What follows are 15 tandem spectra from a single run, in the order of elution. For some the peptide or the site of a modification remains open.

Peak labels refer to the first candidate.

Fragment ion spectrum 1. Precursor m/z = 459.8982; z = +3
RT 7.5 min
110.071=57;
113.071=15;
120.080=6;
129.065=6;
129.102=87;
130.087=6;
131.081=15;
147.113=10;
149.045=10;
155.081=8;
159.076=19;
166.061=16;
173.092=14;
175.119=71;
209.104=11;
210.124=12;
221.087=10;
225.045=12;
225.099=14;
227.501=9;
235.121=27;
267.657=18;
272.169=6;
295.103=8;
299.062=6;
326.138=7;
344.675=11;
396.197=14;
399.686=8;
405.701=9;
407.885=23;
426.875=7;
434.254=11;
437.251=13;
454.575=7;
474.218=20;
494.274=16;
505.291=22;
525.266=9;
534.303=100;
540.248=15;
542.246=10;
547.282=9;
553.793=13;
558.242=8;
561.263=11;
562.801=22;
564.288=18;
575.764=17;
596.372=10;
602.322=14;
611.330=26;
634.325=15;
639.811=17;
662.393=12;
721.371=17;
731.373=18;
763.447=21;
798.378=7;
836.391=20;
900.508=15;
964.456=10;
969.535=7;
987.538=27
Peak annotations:
175.119 → y1
434.254 → y3
505.291 → y4
634.325 → y5
721.371 → y6
836.391 → y7
964.456 → y8
540.248 → y9(2+)
575.764 → y10(2+)
639.811 → y11(2+)
426.875 → y11(3+)
474.218 → y8-NH3(2+)
525.266 → b5-NH3
Peptide: VKADQDSEAMKR, 99%
Error: +0.7 ppm

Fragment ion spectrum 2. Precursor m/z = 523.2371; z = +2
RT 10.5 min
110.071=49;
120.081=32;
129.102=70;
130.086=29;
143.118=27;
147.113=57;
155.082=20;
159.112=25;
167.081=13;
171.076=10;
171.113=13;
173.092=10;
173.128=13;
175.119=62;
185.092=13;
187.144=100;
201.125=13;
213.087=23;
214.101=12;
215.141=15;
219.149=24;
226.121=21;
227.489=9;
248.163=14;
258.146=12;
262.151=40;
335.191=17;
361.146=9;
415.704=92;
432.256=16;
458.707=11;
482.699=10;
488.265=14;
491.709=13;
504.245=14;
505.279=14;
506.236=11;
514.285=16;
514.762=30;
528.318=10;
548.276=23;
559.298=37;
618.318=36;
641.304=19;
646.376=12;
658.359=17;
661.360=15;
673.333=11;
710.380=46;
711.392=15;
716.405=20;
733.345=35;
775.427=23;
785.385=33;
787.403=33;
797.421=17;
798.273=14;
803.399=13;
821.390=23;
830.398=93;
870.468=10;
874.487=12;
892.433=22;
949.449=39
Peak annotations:
175.119 → y1
488.265 → y4
559.298 → y5
658.359 → y6
787.403 → y7
Peptide: [-17.0265]-QM[+15.9949]EVAQANR, 75%; alternatively none of these, 25%

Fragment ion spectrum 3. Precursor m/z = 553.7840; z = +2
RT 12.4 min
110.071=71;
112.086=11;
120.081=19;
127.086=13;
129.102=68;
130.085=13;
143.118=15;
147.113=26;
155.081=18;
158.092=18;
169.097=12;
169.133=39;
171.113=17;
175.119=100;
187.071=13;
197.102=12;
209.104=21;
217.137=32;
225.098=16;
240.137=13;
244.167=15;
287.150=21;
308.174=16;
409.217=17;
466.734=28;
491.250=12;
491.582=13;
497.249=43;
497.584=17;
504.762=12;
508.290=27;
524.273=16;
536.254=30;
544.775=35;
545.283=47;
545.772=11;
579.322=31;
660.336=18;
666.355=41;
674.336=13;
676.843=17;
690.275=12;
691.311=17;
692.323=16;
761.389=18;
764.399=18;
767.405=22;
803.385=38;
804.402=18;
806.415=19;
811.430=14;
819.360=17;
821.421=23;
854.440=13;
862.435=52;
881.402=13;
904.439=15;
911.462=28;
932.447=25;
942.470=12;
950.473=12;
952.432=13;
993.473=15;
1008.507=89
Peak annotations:
175.119 → y1
674.336 → y5
803.385 → y6
691.311 → b5
819.360 → b6
932.447 → b7
466.734 → b7(2+)
158.092 → y1-NH3
942.470 → y7-NH3
287.150 → b2-NH3
544.775 → prec-H2O(2+)
112.086 → imm(R-NH3)
120.081 → imm(F)
Peptide: FREEEQLR, 98%
Error: +1.6 ppm
Probably mixed in: VAHSEKPGSTSAVSFR (3+, m/z 553.95): b2 171.113, b3 308.174, y3 409.217, y4 508.290, y5 579.322, y6 666.355, y7 767.405, b8 806.415, y8 854.440, y9 911.462, y10 1008.507

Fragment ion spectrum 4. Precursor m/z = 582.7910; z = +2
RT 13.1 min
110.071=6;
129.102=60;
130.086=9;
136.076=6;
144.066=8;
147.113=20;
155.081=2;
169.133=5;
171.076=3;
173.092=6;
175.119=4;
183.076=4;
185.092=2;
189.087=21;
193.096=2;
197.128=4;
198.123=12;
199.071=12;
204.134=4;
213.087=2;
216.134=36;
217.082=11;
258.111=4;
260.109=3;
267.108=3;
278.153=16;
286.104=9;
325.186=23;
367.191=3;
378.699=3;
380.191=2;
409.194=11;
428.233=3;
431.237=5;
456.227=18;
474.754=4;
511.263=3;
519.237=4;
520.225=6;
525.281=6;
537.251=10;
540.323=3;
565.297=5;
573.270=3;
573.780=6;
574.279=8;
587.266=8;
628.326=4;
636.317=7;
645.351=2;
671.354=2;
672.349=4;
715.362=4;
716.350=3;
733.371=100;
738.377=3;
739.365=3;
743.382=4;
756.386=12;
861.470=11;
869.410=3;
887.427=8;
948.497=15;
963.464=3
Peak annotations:
147.113 → y1
278.153 → y2
409.194 → y3
537.251 → y4
636.317 → y5
733.371 → y6
367.191 → y6(2+)
861.470 → y7
431.237 → y7(2+)
948.497 → y8
474.754 → y8(2+)
525.281 → y9(2+)
217.082 → b2
628.326 → b6
756.386 → b7
378.699 → b7(2+)
887.427 → b8
129.102 → y1-H2O
130.086 → y1-NH3
520.225 → y4-NH3
716.350 → y6-NH3
199.071 → b2-H2O
286.104 → b3-H2O
738.377 → b7-H2O
739.365 → b7-NH3
869.410 → b8-H2O
189.087 → a2
573.780 → prec-H2O(2+)
574.279 → prec-NH3(2+)
169.133 → int PV-CO
197.128 → int PV
198.123 → int SK-H2O
216.134 → int SK
325.186 → int PVQ
456.227 → int PVQM
587.266 → int PVQMM
Peptide: DTSKPVQMMK, 99%
Error: -0.4 ppm

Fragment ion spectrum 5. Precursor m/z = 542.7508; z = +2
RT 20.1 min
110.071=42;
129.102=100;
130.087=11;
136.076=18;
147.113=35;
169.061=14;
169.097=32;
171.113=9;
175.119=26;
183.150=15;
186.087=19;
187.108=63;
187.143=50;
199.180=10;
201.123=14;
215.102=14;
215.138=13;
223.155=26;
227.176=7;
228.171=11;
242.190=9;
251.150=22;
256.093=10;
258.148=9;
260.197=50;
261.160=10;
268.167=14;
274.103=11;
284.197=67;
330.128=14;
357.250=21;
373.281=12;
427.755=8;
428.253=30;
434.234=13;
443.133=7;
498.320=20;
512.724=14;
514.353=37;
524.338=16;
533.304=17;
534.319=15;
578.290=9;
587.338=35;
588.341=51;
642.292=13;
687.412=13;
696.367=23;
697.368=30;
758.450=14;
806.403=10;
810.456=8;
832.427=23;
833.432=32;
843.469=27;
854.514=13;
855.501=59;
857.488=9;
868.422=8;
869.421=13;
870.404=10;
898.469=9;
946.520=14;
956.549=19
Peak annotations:
147.113 → y1
261.160 → y2
642.292 → y5
870.404 → y7
215.102 → b2
330.128 → b3
129.102 → y1-H2O
130.087 → y1-NH3
806.403 → y7-CH4SO
187.108 → a2
136.076 → imm(Y)
Peptide: DVDIAYM[+15.9949]NK, 50%; alternatively DVDNAYM[+15.9949]IK, 40%
Probably mixed in: GDTLYVGTTR (2+, m/z 541.78): y1 175.119, b3 274.103, y4 434.234, y5 533.304, y6 696.367

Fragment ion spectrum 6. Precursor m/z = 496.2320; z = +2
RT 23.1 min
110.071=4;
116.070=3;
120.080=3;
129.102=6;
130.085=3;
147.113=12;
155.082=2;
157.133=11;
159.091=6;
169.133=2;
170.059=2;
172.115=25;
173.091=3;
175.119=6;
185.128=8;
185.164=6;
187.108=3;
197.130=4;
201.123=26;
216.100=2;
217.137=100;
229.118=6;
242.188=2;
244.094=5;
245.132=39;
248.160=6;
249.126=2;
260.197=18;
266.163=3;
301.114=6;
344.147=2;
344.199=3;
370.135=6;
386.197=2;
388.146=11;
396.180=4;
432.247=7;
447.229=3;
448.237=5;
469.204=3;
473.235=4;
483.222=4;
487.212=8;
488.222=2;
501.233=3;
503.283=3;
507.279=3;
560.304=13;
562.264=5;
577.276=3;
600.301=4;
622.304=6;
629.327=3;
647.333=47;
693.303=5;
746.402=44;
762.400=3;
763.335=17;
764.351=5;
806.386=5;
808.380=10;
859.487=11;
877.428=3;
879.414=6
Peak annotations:
175.119 → y1
448.237 → y3
577.276 → y4
763.335 → y6
229.118 → b2
344.147 → b3
201.123 → a2
Peptide: DLDAEC[+57.0215]LR, 90%
Error: +5.4 ppm
Probably mixed in: MLVSGAGDIK (2+, m/z 495.77): y1 147.113, b2 245.132, y2 260.197, b3 344.199, y4 432.247, y5 503.283, y6 560.304, y7 647.333, y8 746.402, y9 859.487

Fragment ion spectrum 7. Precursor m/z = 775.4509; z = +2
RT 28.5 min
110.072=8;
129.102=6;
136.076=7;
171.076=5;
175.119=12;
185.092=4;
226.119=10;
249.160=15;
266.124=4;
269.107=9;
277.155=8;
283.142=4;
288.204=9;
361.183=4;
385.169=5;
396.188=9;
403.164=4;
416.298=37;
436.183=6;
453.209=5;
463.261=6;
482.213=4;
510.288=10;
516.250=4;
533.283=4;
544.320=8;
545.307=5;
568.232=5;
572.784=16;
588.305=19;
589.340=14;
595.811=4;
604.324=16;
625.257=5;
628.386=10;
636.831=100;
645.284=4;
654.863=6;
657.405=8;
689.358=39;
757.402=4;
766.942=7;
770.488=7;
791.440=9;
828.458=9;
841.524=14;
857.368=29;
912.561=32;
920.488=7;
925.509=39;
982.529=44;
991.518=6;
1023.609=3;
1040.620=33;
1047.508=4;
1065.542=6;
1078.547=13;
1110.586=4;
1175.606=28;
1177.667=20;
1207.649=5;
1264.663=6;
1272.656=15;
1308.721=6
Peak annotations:
175.119 → y1
288.204 → y2
544.320 → y5
657.405 → y6
770.488 → y7
841.524 → y8
912.561 → y9
1040.620 → y10
589.340 → y11(2+)
1308.721 → y12
654.863 → y12(2+)
510.288 → b4
766.942 → prec-NH3(2+)
110.072 → imm(H)
Peptide: KLMHQAALLGQALR, 99%
Error: -3.2 ppm

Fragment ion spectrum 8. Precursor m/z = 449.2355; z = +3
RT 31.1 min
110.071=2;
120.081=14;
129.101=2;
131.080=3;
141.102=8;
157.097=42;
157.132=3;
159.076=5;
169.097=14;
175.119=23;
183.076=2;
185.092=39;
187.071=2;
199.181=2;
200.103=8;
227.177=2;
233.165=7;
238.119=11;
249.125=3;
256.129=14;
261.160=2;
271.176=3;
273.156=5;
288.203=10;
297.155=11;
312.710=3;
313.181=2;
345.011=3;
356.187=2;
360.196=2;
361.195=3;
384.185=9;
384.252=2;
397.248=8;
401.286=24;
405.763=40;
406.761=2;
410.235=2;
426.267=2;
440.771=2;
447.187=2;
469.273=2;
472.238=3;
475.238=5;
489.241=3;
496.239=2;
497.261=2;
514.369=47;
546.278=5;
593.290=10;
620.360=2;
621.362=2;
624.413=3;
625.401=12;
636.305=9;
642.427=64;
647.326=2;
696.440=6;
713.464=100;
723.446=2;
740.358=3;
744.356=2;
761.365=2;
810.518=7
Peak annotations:
175.119 → y1
361.195 → y2
475.238 → y3
546.278 → y4
647.326 → y5
761.365 → y6
472.238 → b4
744.356 → y6-NH3
Peptide: DKDLINTANWR, 90%
Error: +4.5 ppm
Probably mixed in: SPAQILLR (2+, m/z 449.28): b2 185.092, b3 256.129, y2 288.203, b4 384.185, y3 401.286, y4 514.369, y5 642.427, y6 713.464, y7 810.518

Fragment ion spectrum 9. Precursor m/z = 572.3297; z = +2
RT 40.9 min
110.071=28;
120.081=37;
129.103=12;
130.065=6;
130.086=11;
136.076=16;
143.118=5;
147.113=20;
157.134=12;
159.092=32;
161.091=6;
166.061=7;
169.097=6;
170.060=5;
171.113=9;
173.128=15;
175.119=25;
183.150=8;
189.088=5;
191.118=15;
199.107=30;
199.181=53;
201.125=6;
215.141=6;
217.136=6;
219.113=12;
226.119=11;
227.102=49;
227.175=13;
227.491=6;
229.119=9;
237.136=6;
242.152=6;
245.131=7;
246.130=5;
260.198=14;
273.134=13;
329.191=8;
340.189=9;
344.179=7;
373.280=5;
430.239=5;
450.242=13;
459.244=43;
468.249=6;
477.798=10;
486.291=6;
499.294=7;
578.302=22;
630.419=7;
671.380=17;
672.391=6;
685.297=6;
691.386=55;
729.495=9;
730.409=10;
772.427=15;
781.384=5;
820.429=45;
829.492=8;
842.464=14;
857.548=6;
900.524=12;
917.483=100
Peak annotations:
175.119 → y1
450.242 → y3
578.302 → y4
691.386 → y5
820.429 → y6
917.483 → y7
459.244 → y7(2+)
227.175 → b2
199.181 → a2
199.107 → int PE-CO
227.102 → int PE
120.081 → imm(F)
Peptide: IIPELQFQR, 99%
Error: +0.0 ppm

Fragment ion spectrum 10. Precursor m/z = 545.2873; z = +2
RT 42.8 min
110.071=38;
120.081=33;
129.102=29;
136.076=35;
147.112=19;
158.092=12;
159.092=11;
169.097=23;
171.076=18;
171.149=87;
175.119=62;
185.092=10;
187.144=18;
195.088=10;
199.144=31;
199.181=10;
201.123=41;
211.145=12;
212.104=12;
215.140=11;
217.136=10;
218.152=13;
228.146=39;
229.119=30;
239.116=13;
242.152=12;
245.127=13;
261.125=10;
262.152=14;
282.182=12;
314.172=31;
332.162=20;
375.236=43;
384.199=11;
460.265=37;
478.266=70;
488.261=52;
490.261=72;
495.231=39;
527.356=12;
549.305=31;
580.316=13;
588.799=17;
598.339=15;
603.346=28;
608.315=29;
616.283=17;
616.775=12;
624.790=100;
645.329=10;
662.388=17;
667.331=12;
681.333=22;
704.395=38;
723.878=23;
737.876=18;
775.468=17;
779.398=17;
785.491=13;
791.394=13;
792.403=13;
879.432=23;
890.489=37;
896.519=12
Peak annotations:
147.112 → y1
218.152 → y2
645.329 → y6
792.403 → y7
879.432 → y8
211.145 → b2
129.102 → y1-H2O
201.123 → y2-NH3
314.172 → y6-H2O(2+)
120.081 → imm(F)
159.092 → imm(W)
Peptide: LPSFGWSPAK, 90%
Error: -5.0 ppm
Probably mixed in: VVDLLAPYAK (2+, m/z 544.82): b2 199.144, y4 478.266, y5 549.305, y6 662.388, y7 775.468

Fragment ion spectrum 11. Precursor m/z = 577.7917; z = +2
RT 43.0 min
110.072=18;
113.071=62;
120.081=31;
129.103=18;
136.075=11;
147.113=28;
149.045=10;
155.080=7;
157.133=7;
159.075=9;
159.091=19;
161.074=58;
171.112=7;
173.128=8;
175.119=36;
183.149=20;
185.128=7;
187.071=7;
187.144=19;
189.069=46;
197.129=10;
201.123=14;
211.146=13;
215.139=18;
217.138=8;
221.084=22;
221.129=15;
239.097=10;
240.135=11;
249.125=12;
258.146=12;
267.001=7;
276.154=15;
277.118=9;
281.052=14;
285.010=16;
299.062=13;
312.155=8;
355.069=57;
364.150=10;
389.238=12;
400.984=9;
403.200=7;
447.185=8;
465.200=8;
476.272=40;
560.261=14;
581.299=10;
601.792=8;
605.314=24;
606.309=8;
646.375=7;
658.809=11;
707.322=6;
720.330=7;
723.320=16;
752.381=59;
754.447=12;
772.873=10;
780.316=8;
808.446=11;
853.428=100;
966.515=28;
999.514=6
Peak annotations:
147.113 → y1
276.154 → y2
389.238 → y3
476.272 → y4
605.314 → y5
752.381 → y6
853.428 → y7
966.515 → y8
189.069 → b2
403.200 → b4
129.103 → y1-H2O
258.146 → y2-H2O
161.074 → a2
364.150 → int FES
465.200 → int TFES
120.081 → imm(F)
Peptide: GMITFESLEK, 99%
Error: -0.1 ppm

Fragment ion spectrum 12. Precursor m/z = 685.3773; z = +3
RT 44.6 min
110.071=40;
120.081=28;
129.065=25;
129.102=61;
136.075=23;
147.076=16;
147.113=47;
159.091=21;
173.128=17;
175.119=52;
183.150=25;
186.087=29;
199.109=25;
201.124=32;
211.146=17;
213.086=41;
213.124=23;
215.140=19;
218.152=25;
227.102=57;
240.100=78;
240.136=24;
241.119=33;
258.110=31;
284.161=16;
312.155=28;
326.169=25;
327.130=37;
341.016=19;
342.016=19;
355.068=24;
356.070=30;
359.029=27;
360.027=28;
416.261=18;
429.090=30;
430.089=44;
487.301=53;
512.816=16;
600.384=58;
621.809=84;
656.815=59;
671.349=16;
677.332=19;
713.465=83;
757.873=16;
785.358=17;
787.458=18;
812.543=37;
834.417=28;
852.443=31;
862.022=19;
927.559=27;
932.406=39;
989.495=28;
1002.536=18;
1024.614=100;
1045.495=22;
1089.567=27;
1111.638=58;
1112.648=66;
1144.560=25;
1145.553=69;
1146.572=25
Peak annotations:
147.113 → y1
218.152 → y2
787.458 → y7
1002.536 → y9
1089.567 → y10
852.443 → b8
129.102 → y1-H2O
201.124 → y2-NH3
240.136 → b2-H2O
241.119 → b2-NH3
Peptide: EKPAPELSLSSQDLELVAK, 90%
Error: +7.7 ppm

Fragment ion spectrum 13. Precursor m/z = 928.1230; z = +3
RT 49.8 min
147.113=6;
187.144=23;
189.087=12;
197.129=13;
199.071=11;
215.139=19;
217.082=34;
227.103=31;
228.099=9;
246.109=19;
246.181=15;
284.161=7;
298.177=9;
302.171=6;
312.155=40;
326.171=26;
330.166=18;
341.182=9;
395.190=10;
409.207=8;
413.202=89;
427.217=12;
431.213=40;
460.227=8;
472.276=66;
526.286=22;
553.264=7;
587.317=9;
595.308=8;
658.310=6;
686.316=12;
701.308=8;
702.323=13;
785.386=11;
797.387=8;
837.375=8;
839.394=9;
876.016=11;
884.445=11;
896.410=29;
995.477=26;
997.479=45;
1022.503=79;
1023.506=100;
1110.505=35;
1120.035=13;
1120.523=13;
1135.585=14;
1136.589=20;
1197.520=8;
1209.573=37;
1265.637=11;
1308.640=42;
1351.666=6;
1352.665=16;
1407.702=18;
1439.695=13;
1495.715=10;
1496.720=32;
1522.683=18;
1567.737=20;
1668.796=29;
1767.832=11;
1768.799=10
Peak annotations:
147.113 → y1
246.181 → y2
472.276 → y4
702.323 → y6
839.394 → y7
896.410 → y8
995.477 → y9
1110.505 → y10
1209.573 → y11
1308.640 → y12
1407.702 → y13
1567.737 → y14
1668.796 → y15
997.479 → y18(2+)
1120.035 → y21(2+)
217.082 → b2
330.166 → b3
431.213 → b4
199.071 → b2-H2O
312.155 → b3-H2O
413.202 → b4-H2O
526.286 → b5-H2O
189.087 → a2
302.171 → a3
187.144 → int TL-CO
197.129 → int TL-H2O
215.139 → int TL
227.103 → int PE
326.171 → int PEV
427.217 → int TPEV
686.316 → int PEVTC[+57.0215]V
Peptide: DTLTISGTPEVTC[+57.0215]VVVDVGHDDPEVK, 99%
Error: +3.3 ppm
Probably mixed in: SGTIGSSELPGAFEAAGFR (2+, m/z 927.46): b3 246.109, y7 797.387, y10 1022.503, y11 1135.585, y13 1351.666, y15 1495.715

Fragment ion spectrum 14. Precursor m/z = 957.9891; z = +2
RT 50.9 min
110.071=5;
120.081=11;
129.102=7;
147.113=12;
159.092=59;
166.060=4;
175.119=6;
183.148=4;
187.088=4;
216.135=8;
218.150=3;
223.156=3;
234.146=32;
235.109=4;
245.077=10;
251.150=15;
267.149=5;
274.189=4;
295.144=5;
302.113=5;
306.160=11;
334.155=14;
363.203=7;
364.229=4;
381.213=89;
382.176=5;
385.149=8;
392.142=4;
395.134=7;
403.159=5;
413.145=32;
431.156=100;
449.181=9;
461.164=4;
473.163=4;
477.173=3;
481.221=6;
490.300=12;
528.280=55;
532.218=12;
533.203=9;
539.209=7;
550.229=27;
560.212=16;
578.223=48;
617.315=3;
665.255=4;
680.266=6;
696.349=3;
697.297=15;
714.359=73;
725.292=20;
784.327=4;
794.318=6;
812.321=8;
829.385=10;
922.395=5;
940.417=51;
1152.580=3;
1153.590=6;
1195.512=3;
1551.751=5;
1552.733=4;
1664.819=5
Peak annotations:
147.113 → y1
218.150 → y2
617.315 → y6
1551.751 → y14
1664.819 → y15
251.150 → b2
364.229 → b3
129.102 → y1-H2O
223.156 → a2
110.071 → imm(H)
120.081 → imm(F)
Peptide: IHLGQLEC[+57.0215]FSLGNLDAK, 90%
Error: -1.7 ppm

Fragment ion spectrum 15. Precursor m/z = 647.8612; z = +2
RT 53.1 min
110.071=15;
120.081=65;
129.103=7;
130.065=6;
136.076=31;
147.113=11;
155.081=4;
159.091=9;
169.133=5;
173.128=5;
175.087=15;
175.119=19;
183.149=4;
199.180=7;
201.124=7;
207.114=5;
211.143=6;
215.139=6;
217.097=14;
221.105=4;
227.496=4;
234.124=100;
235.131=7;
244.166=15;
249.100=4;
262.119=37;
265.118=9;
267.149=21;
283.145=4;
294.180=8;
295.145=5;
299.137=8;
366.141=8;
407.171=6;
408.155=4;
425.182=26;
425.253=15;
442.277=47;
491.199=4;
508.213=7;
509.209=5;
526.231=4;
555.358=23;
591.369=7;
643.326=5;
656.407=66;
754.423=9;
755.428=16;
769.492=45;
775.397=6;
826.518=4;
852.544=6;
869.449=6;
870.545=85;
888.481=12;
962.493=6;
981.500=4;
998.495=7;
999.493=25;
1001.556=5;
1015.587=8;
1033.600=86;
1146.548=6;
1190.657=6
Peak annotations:
175.119 → y1
442.277 → y4
555.358 → y5
656.407 → y6
769.492 → y7
870.545 → y8
1033.600 → y9
262.119 → b2
425.182 → b3
526.231 → b4
425.253 → y4-NH3
1015.587 → y9-H2O
407.171 → b3-H2O
408.155 → b3-NH3
508.213 → b4-H2O
509.209 → b4-NH3
234.124 → a2
183.149 → int LP-CO
211.143 → int LP
215.139 → int TL
265.118 → int YT
120.081 → imm(F)
136.076 → imm(Y)
Peptide: NFYTLTLPLGR, 99%
Error: -0.2 ppm

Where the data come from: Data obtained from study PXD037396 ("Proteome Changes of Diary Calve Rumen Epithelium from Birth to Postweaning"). Organism: Bos taurus. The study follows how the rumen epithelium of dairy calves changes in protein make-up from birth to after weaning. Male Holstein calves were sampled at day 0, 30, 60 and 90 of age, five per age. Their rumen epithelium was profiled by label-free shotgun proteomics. Digestion protease: trypsin. The instrument was Q Exactive HF, and the fragmentation method was HCD.